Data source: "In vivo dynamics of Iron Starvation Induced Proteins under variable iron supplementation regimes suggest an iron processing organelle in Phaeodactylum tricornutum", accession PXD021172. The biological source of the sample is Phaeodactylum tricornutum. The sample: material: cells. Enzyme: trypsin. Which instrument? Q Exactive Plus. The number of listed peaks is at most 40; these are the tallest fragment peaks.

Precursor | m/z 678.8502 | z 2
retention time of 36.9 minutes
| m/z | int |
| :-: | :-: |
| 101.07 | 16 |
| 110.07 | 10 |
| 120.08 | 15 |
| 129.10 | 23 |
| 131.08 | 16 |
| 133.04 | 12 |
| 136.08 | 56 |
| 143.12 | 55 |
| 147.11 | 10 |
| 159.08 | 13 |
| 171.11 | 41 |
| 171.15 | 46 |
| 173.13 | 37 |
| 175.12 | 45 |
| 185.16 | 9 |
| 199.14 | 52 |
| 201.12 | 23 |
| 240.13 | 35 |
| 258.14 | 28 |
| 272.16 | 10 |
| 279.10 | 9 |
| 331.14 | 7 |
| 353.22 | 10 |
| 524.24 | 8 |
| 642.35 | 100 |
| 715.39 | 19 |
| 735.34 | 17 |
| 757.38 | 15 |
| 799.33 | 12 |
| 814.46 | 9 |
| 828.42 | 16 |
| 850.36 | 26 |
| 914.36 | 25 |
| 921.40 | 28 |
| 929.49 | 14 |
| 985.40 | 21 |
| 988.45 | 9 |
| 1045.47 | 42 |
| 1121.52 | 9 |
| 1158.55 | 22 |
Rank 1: VVIGC[Carbamidomethyl]ADPIQER
Match confidence: 99%
Not ruled out: none close
Calculated monoisotopic mass: 1355.6867 Da | Precursor error: -0.7 ppm | Matched intensity: 39% | Organism: Phaeodactylum tricornutum
Interpreted peaks:
175.12,y1
642.35,y5
757.38,y6
828.42,y7
988.45,y8
1045.47,y9
1158.55,y10
199.14,b2
171.15,a2
331.14,IGC[Carbamidomethyl] internal
101.07,imm. Q
133.04,imm. C(cam)